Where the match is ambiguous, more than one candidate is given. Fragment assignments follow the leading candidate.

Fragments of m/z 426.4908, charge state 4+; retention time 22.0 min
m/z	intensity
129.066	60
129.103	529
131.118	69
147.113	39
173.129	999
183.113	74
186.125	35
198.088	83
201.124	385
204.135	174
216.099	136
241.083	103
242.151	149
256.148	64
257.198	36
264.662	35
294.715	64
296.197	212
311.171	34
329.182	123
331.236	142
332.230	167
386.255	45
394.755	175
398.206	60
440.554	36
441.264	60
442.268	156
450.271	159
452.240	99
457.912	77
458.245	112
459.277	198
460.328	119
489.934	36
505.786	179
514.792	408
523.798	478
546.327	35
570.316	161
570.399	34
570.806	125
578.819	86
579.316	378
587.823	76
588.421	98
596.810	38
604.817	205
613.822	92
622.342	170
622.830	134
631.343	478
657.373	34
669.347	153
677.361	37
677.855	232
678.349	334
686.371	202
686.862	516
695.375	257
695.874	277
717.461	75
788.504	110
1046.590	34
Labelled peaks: 147.113 is y1 +K, 204.135 is y2 +G, 332.230 is y3 +K, 460.328 is y4 +K, 588.421 is y5 +K, 294.715 is y5++, 717.461 is y6 +E, 788.504 is y7 +A, 394.755 is y7++, 459.277 is y8++ +E, 1046.590 is y9 +E, 523.798 is y9++, 587.823 is y10++ +Q, 631.343 is y11++ +S, 695.375 is y12++ +Q, 201.124 is b2 +IS, 442.268 is b4 +LQ, 457.912 is b12+++, 129.103 is y1-H2O, 186.125 is y2-H2O, 450.271 is y8-H2O++, 514.792 is y9-H2O++, 578.819 is y10-H2O++, 579.316 is y10-NH3++, 622.342 is y11-H2O++, 622.830 is y11-NH3++, 686.862 is y12-NH3++, 183.113 is b2-H2O, 296.197 is b3-H2O, 677.361 is b12-H2O++, 677.855 is b12-NH3++, 173.129 is a2, 198.088 is QS-H2O internal, 216.099 is QS internal, 242.151 is LQ internal, 257.198 is KK internal, 311.171 is SLQ-H2O internal, 329.182 is SLQ internal, 458.245 is b12+++ 13C, 695.874 is y12++ 13C
Best match: ISLQSQEEAEKKKGK, probability 0.99
PTMs: none | Molecular formula: C72H127N21O26 | Precursor error: +4.7 ppm | Intensity explained: 77% | Source protein: NHS-like protein 2 (NHSL2, Q5HYW2) | Precursor neutral mass: 1701.934 Da

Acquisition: Source organism: Homo sapiens. The digest was prepared with trypsin. The data were collected using HCD fragmentation.